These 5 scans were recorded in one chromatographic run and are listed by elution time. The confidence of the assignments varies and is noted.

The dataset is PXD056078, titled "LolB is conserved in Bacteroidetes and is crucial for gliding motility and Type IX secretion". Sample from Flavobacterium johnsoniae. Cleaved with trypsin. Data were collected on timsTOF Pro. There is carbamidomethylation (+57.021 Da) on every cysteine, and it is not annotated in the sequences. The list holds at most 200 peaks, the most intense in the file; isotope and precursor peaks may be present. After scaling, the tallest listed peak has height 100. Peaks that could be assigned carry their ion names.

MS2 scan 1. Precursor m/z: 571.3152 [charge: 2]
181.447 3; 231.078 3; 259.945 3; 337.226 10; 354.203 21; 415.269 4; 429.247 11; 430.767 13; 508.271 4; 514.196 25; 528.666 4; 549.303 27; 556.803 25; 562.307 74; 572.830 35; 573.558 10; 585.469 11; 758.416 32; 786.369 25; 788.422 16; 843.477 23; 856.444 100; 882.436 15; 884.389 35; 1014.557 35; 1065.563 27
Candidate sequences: not identified
Observed mass: 1140.616 Da

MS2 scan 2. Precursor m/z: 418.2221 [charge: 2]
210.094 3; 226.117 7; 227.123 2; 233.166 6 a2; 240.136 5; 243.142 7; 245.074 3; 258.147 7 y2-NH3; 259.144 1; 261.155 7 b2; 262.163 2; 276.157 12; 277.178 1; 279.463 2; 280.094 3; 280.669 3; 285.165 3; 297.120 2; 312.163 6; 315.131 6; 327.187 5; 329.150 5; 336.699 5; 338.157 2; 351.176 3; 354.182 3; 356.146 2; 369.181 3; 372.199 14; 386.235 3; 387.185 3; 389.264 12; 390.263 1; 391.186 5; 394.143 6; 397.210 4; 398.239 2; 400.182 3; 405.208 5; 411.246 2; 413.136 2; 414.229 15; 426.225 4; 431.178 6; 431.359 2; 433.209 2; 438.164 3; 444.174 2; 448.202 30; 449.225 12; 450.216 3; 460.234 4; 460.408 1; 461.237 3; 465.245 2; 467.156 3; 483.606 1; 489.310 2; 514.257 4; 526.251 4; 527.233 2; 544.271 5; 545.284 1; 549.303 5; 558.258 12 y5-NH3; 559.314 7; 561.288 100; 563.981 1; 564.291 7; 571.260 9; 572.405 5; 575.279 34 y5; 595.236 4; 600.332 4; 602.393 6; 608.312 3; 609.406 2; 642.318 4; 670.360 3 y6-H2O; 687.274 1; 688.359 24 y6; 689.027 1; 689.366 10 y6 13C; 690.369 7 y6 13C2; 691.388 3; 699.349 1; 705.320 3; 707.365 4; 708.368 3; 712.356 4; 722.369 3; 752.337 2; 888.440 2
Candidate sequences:
- FINEGQK - very low
- FLDAQNK - very low
Observed mass: 834.430 Da

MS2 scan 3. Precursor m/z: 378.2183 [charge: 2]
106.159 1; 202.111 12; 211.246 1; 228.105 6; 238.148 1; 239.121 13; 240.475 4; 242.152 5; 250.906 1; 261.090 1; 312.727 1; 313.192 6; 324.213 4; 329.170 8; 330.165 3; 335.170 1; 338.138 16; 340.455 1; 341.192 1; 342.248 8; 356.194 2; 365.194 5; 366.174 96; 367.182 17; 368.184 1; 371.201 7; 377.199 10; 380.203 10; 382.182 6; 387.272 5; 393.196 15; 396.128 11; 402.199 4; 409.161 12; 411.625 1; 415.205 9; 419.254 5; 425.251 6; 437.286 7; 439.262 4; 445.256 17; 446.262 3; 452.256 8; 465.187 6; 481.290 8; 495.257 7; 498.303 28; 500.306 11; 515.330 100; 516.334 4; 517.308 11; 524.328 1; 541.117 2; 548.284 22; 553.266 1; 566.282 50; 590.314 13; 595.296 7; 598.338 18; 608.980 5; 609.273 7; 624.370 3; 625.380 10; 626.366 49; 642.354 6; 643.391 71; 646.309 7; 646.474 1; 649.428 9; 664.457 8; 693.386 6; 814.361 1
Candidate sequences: unidentified
Observed mass: 754.422 Da

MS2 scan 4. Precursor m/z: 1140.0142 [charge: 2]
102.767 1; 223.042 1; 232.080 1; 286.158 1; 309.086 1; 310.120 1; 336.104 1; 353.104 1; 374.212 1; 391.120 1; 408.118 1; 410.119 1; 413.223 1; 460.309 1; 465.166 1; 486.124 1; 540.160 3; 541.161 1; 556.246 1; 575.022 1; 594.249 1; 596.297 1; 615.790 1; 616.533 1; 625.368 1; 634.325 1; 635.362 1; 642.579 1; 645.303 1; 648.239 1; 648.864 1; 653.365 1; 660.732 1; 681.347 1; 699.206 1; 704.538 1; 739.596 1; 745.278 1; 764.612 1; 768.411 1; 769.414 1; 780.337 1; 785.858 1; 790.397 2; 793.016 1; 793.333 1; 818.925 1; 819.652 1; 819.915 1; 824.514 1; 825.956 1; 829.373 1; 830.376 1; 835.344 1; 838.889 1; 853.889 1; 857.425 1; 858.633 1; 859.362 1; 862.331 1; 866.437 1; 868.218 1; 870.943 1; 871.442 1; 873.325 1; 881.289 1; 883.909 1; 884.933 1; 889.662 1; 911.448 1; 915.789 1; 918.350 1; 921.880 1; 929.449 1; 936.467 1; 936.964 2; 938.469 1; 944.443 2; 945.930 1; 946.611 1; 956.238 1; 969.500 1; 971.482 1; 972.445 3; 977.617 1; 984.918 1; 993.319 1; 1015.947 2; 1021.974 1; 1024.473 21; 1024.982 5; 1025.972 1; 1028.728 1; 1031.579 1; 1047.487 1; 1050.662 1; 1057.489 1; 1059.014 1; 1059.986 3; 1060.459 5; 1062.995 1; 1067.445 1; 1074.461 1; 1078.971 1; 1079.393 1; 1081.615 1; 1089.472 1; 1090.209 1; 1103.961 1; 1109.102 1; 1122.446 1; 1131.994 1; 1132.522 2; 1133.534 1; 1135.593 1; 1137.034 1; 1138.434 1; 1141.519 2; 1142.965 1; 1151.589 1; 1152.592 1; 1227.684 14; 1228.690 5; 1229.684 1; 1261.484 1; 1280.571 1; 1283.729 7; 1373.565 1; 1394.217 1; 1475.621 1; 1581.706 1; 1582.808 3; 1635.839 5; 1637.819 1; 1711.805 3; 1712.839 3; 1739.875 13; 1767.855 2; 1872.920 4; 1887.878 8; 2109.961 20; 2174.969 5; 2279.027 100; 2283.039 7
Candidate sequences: no reliable match
Observed mass: 2278.014 Da

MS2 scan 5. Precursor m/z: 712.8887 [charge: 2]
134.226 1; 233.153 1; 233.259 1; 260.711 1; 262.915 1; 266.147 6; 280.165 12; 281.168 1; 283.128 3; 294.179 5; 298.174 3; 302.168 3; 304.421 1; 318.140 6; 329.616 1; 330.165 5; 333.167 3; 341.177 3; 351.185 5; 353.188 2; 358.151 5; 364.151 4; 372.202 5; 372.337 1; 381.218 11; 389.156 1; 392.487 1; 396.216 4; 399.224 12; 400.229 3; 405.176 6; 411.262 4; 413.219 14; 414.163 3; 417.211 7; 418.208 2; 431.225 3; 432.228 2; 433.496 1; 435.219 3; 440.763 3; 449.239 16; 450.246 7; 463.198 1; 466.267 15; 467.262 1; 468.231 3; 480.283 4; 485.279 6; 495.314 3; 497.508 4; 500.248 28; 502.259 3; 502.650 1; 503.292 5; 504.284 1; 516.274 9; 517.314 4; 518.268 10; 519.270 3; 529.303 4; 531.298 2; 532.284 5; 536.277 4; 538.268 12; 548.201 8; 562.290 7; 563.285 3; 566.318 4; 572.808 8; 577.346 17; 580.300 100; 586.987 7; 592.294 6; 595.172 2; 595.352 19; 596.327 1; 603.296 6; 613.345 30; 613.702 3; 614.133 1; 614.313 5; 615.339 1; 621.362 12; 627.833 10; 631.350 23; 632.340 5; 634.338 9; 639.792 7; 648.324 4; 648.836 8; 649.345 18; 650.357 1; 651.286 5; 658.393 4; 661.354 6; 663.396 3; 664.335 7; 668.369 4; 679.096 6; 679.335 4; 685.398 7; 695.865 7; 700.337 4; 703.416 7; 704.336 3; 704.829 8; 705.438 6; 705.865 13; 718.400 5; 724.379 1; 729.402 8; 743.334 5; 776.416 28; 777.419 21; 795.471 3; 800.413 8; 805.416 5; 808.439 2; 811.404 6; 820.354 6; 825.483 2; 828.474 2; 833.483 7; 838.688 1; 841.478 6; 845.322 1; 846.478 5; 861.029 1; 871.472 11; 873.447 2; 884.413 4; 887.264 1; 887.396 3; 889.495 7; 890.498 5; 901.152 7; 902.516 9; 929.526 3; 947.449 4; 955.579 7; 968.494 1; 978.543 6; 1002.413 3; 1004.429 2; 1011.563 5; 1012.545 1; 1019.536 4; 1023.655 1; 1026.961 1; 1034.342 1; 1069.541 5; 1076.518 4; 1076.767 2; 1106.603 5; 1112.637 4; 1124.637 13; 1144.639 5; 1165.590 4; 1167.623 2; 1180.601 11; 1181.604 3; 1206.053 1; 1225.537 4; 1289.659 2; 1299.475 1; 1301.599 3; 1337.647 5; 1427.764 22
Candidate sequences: none found
Observed mass: 1423.763 Da